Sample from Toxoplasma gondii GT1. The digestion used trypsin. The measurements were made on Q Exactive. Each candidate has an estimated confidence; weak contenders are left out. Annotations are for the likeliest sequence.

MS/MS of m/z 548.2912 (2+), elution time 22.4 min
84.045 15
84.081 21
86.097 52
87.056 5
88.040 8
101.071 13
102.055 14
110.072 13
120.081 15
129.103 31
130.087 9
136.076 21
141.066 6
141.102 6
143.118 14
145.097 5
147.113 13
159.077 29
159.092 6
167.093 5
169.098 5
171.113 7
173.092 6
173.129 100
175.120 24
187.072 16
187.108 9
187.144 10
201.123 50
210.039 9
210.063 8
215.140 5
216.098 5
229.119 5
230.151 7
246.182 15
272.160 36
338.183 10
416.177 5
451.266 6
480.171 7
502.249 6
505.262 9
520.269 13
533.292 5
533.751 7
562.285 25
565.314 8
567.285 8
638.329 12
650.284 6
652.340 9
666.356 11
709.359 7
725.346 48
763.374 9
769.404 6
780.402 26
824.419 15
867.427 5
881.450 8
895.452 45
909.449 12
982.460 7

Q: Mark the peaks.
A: 173.129: a(2) | 201.123: b(2) | 725.346: y(7) | 895.452: y(9) | 272.160: b(3) | 129.103: y(1)-H2O | 562.285: y(6) | 136.076: immonium Y | 84.081: immonium K-NH3 | 824.419: y(8) | 246.182: y(2) | 143.118: VA-CO internal | 147.113: y(1) | 130.087: y(1)-NH3 | 505.262: y(5) | 88.040: immonium D | 171.113: VA internal

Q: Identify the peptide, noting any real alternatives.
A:
  TVAVYGGSDVK | secure

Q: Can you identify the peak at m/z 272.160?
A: The peak at m/z 272.160 belongs to b(3), i.e. the first 3 residues (TVA), charge 1+.

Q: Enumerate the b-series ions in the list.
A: b2 and b3.

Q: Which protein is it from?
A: RNA helicase (TGGT1_226250, A0A125YSI6), residues 348 to 358.